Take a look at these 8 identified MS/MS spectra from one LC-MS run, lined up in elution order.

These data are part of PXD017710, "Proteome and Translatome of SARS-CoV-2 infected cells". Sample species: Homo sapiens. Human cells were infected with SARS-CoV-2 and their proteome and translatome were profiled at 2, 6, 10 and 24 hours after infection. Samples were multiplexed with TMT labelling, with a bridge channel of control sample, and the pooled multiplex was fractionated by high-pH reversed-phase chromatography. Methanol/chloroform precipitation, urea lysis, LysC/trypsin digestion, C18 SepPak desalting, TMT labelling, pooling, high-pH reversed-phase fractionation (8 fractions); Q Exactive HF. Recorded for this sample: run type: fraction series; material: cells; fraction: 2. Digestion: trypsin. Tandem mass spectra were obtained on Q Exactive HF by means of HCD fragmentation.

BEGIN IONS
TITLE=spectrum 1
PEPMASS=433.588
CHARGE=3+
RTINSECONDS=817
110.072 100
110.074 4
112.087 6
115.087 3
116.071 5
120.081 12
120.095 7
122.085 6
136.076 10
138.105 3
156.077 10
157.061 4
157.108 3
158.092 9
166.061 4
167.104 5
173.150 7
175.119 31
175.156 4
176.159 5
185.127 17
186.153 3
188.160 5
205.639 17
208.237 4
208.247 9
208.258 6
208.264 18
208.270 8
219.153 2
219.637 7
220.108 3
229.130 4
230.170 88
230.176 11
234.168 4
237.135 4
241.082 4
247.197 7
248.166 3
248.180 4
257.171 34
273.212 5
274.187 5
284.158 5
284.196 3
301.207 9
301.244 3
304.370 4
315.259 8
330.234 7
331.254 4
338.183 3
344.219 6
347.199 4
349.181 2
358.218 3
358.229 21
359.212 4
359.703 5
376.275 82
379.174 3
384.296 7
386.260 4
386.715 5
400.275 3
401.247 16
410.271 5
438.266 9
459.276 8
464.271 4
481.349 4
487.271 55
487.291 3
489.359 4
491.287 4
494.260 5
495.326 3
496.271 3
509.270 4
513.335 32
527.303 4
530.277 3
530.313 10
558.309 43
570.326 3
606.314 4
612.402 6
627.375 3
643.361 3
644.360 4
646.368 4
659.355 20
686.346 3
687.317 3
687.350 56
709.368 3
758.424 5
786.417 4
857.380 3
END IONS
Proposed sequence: [TMT6plex]-QEAEVHK[TMT6plex] (99%)
Chemical formula: C51[13C]8H97N13[15N]2O17
Calculated mass: 1297.7396 Da
Bond coverage: 6 of 6
Precursor neutral mass: 1297.742 Da
Order not fixed by the main ion series: none
Matched peaks:
- Imm-H, 110.072
- cleaved tag, 230.170
- internal-VH, 237.135
- y2^2, 257.171
- a1, 330.234
- b1, 358.229
- y1, 376.275
- a2, 459.276
- b2, 487.271
- y2-18, 495.326
- y2, 513.335
- a3, 530.313
- b3, 558.309
- y3, 612.402
- a4, 659.355
- b4, 687.350
- a5, 758.424
- b5, 786.417

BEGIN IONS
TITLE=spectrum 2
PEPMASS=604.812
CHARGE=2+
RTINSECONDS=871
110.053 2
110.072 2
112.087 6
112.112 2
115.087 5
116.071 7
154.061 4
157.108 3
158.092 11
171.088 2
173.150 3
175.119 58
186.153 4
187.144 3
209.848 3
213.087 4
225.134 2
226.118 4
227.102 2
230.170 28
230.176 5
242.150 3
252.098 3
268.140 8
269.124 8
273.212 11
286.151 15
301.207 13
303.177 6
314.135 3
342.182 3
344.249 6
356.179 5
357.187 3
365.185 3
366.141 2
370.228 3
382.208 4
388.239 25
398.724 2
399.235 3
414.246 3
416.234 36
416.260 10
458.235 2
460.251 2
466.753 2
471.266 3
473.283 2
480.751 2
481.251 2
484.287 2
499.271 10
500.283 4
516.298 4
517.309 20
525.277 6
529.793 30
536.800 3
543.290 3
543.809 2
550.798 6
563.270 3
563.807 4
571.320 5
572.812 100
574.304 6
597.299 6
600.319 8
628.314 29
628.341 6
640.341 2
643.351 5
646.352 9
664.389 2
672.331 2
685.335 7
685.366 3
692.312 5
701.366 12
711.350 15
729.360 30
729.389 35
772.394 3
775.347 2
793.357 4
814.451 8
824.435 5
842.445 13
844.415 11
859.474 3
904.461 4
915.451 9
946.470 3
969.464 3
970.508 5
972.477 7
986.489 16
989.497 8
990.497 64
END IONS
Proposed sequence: [TMT6plex]-ADM[Oxidation]ETLQR (99%)
Chemical formula: C46[13C]4H86N13[15N]O18S
Calculated mass: 1207.6070 Da
Bond coverage: 7 of 7
Precursor neutral mass: 1207.609 Da
Order not fixed by the main ion series: none
Matched peaks:
- Imm-R-17, 112.087
- y1-18, 157.108
- y1-17, 158.092
- y1, 175.119
- cleaved tag, 230.170
- a1, 273.212
- y2-17, 286.151
- b1, 301.207
- y2, 303.177
- a2, 388.239
- y3-17, 399.235
- b2, 416.234
- y3, 416.260
- b3-64, 499.271
- y4-17, 500.283
- y4, 517.309
- b3, 563.270
- prec-64^2, 572.812
- b4-64, 628.314
- y5-18, 628.341
- y5, 646.352
- b4, 692.312
- b5-64, 729.360
- y6-64, 729.389
- b5-18, 775.347
- b5, 793.357
- b6-64, 842.445
- y7-64, 844.415
- b7-64, 970.508

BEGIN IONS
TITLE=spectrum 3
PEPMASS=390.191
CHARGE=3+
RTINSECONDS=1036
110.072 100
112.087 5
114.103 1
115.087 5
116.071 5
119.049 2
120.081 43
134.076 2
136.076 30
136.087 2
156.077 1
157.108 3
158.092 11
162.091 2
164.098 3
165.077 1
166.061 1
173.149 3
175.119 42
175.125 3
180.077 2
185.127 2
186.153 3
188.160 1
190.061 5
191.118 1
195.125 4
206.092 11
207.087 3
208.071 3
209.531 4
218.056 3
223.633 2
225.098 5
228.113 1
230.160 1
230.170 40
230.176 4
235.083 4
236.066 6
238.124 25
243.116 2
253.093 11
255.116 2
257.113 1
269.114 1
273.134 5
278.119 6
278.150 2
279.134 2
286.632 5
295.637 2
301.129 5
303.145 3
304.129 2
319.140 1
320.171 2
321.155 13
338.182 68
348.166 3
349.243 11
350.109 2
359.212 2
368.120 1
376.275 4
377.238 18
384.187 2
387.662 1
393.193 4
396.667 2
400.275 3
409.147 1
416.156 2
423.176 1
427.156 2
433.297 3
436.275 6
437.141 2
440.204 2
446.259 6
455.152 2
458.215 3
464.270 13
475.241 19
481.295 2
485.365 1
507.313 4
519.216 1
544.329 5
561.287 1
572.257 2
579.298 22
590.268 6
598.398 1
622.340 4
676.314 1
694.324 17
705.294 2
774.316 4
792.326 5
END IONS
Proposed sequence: [TMT6plex]-FSDDHYR (99%)
Chemical formula: C49[13C]4H74N13[15N]O16
Calculated mass: 1167.5512 Da
Bond coverage: 6 of 6
Precursor neutral mass: 1167.551 Da
Order not fixed by the main ion series: none
Matched peaks:
- Imm-H, 110.072
- Imm-R-17, 112.087
- Imm-F, 120.081
- Imm-Y, 136.076
- y1-18, 157.108
- y1-17, 158.092
- y1, 175.119
- internal-DH-28, 225.098
- cleaved tag, 230.170
- y3^2, 238.124
- internal-DH, 253.093
- internal-HY-28, 273.134
- y4-18^2, 286.632
- y4^2, 295.637
- internal-HY, 301.129
- y2-18, 320.171
- y2-17, 321.155
- y2, 338.182
- a1, 349.243
- internal-DDH, 368.120
- b1, 377.238
- prec-18^3, 384.187
- y6-18^2, 387.662
- y6^2, 396.667
- internal-DHY, 416.156
- a2, 436.275
- b2-18, 446.259
- internal-SDDH, 455.152
- y3-17, 458.215
- b2, 464.270
- y3, 475.241
- b3-18, 561.287
- y4-18, 572.257
- b3, 579.298
- y4, 590.268
- b4-18, 676.314
- b4, 694.324
- y5, 705.294
- y6-18, 774.316
- y6, 792.326

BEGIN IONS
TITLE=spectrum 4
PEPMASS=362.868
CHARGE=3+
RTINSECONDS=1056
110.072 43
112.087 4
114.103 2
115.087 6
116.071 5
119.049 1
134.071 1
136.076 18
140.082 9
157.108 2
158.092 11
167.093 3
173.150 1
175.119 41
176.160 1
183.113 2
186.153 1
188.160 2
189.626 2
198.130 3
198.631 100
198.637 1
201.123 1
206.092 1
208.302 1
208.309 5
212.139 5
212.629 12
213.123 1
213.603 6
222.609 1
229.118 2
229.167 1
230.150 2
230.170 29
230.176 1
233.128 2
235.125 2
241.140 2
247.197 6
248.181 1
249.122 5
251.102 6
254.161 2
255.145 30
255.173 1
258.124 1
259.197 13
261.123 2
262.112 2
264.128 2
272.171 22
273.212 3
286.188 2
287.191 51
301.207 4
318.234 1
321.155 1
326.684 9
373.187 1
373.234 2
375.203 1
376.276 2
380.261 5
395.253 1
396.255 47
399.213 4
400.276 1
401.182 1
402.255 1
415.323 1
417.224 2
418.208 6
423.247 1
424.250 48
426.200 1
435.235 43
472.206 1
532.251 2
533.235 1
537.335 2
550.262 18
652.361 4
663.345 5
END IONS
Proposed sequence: [TMT6plex]-GHLDYPR (99%)
Chemical formula: C46[13C]4H76N13[15N]O13
Calculated mass: 1085.5821 Da
Bond coverage: 6 of 6
Precursor neutral mass: 1085.582 Da
Order not fixed by the main ion series: none
Matched peaks:
- Imm-H, 110.072
- Imm-R-17, 112.087
- Imm-Y, 136.076
- y1-18, 157.108
- y1-17, 158.092
- y1, 175.119
- internal-LD-28, 201.123
- b2^2, 212.629
- internal-LD, 229.118
- cleaved tag, 230.170
- internal-YP-28, 233.128
- y2-18, 254.161
- y2-17, 255.145
- a1, 259.197
- internal-YP, 261.123
- y2, 272.171
- b1, 287.191
- b4^2, 326.684
- a2, 396.255
- b5-18^2, 399.213
- y3-18, 417.224
- y3-17, 418.208
- b2, 424.250
- y3, 435.235
- y4-18, 532.251
- y4-17, 533.235
- b3, 537.335
- y4, 550.262
- b4, 652.361
- y5, 663.345

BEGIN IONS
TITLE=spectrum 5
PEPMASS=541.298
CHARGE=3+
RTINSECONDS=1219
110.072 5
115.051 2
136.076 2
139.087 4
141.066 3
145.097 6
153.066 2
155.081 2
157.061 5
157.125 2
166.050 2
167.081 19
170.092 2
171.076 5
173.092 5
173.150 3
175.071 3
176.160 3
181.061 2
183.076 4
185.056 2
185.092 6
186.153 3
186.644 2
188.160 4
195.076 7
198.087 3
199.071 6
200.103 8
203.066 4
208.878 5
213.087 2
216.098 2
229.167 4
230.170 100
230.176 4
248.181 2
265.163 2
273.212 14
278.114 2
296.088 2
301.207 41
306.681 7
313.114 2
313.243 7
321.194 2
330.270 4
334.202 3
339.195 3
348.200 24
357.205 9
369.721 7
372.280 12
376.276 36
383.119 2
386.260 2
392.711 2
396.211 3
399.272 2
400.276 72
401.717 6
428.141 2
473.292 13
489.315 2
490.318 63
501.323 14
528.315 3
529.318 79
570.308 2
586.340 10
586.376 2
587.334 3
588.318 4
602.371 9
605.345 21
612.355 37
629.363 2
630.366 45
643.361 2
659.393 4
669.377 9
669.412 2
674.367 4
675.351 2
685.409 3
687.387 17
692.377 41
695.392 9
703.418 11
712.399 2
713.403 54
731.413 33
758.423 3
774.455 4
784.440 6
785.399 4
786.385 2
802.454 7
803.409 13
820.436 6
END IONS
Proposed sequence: [TMT6plex]-AVETTAQSDNK[TMT6plex] (99%)
Chemical formula: C62[13C]8H118N16[15N]2O25
Calculated mass: 1620.8725 Da
Bond coverage: 10 of 10
Precursor neutral mass: 1620.872 Da
Order not fixed by the main ion series: none
Matched peaks:
- internal-TA-28, 145.097
- internal-TA-18, 155.081
- internal-TA, 173.092
- internal-SD-28, 175.071
- internal-SD-18, 185.056
- internal-QS-18, 198.087
- internal-AQ, 200.103
- internal-SD, 203.066
- internal-QS, 216.098
- cleaved tag, 230.170
- a1, 273.212
- b1, 301.207
- a2, 372.280
- y1, 376.276
- b2, 400.276
- y5-18^2, 401.717
- y2-17, 473.292
- y2, 490.318
- a3, 501.323
- b3, 529.318
- y3-18, 587.334
- y3-17, 588.318
- a4, 602.371
- y3, 605.345
- b4-18, 612.355
- b4, 630.366
- y4-18, 674.367
- y4-17, 675.351
- y4, 692.377
- a5, 703.418
- b5-18, 713.403
- b5, 731.413
- a6, 774.455
- b6-18, 784.440
- b6, 802.454
- y5-17, 803.409
- y5, 820.436

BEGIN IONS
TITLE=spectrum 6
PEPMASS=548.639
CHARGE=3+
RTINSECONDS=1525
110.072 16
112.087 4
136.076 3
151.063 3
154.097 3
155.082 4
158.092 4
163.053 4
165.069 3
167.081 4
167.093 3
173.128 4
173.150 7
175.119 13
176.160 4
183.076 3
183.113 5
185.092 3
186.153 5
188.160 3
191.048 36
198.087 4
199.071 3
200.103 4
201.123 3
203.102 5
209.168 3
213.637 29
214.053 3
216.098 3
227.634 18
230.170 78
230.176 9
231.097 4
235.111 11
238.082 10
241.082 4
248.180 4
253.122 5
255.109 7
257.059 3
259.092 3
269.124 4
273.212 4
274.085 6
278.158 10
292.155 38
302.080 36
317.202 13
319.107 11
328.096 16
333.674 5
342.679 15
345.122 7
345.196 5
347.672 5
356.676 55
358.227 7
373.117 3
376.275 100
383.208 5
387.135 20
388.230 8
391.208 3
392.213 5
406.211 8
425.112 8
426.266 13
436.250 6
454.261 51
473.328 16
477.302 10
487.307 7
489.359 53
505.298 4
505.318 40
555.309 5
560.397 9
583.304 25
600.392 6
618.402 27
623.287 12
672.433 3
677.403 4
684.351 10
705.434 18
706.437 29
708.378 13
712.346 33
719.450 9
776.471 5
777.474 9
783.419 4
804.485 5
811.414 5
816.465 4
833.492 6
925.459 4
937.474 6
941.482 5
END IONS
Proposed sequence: [TMT6plex]-SHEEVNTELK[TMT6plex] (99%)
Chemical formula: C65[13C]8H120N16[15N]2O24
Calculated mass: 1642.8932 Da
Bond coverage: 9 of 9
Precursor neutral mass: 1642.895 Da
Order not fixed by the main ion series: none
Matched peaks:
- Imm-H, 110.072
- internal-NT-18, 198.087
- internal-TE-28, 203.102
- internal-NT, 216.098
- b2^2, 227.634
- cleaved tag, 230.170
- internal-TE, 231.097
- internal-EE-18, 241.082
- internal-EE, 259.092
- b3^2, 292.155
- b1, 317.202
- b4-18^2, 347.672
- b4^2, 356.676
- y1, 376.275
- b5^2, 406.211
- a2, 426.266
- b2-18, 436.250
- b2, 454.261
- y2, 489.359
- a3, 555.309
- b3, 583.304
- y3-18, 600.392
- y3, 618.402
- a4, 684.351
- b4, 712.346
- y4, 719.450
- a5, 783.419
- b5, 811.414
- y5-17, 816.465
- y5, 833.492
- b6, 925.459

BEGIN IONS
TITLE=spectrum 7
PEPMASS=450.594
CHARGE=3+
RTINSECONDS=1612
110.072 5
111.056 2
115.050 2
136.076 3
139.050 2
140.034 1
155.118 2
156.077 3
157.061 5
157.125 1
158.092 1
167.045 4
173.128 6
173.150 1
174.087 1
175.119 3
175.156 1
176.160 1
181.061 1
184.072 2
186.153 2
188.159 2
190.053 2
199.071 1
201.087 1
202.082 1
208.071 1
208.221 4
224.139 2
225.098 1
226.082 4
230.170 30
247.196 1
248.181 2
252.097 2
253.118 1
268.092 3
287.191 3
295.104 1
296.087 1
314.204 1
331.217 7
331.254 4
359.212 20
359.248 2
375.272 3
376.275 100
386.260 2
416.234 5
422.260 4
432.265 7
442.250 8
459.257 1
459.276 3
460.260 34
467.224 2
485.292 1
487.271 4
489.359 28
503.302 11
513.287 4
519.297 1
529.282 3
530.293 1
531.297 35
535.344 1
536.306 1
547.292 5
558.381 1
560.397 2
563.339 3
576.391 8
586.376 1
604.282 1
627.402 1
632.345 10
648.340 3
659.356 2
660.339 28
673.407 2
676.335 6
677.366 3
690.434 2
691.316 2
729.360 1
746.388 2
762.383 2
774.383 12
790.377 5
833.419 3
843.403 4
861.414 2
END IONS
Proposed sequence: [TMT6plex]-ETAENSLK[TMT6plex] (99%)
Chemical formula: C52[13C]8H102N12[15N]2O20
Calculated mass: 1348.7604 Da
Bond coverage: 7 of 7
Precursor neutral mass: 1348.760 Da
Order not fixed by the main ion series: none
Matched peaks:
- internal-NS-28, 174.087
- internal-NS-18, 184.072
- internal-AE, 201.087
- internal-NS, 202.082
- cleaved tag, 230.170
- a1, 331.217
- b1, 359.212
- y1-17, 359.248
- y1, 376.275
- a2, 432.265
- b2-18, 442.250
- b2, 460.260
- y2, 489.359
- a3, 503.302
- b3-18, 513.287
- b3, 531.297
- y3-18, 558.381
- y3, 576.391
- a4, 632.345
- b4, 660.339
- y4-17, 673.407
- y4, 690.434
- a5, 746.388
- b5, 774.383
- a6, 833.419
- b6-18, 843.403
- b6, 861.414
Another precursor seems to contribute: [TMT6plex]-GYLPSHYER (3+), giving y1 175.119, y3 467.224, b3 563.339, y4 604.282, y5 691.316

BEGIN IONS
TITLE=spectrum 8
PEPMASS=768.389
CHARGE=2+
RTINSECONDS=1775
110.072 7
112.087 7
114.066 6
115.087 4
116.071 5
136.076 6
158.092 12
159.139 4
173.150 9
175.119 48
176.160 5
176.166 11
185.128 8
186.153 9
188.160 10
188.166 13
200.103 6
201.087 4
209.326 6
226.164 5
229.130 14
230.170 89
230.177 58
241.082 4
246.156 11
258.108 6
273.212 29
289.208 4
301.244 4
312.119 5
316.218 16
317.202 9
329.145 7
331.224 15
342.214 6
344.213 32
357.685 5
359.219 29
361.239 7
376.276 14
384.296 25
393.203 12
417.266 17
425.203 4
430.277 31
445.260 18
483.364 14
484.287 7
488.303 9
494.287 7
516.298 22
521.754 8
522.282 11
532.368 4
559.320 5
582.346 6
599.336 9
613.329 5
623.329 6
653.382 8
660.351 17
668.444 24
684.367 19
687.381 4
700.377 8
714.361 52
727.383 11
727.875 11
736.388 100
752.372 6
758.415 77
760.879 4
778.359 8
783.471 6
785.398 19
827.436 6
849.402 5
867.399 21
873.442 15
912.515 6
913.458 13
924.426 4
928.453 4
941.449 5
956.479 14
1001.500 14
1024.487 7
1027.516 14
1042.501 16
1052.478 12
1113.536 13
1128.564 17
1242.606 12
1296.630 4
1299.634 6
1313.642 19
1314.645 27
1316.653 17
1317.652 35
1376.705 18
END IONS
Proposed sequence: [TMT6plex]-NTAM[Oxidation]DAQEALAR (99%)
Chemical formula: C59[13C]4H107N18[15N]O23S
Calculated mass: 1534.7612 Da
Bond coverage: 10 of 11
Precursor neutral mass: 1534.763 Da
Order not fixed by the main ion series: A9-L10
Matched peaks:
- Imm-R-17, 112.087
- y1-17, 158.092
- y1, 175.119
- y2-17, 229.130
- cleaved tag, 230.170
- y2, 246.156
- a1, 316.218
- internal-AQE, 329.145
- y3-17, 342.214
- b1, 344.213
- a2, 417.266
- y4, 430.277
- b2, 445.260
- a3, 488.303
- b3, 516.298
- y5, 559.320
- b4-64, 599.336
- y6, 687.381
- b5-64, 714.361
- prec-64^2, 736.388
- y7, 758.415
- b5, 778.359
- b6-64, 785.398
- b6, 849.402
- y8, 873.442
- b7-64, 913.458
- y9-64, 956.479
- y10-64, 1027.516
- b8-64, 1042.501
- b9-64, 1113.536
- y11-64, 1128.564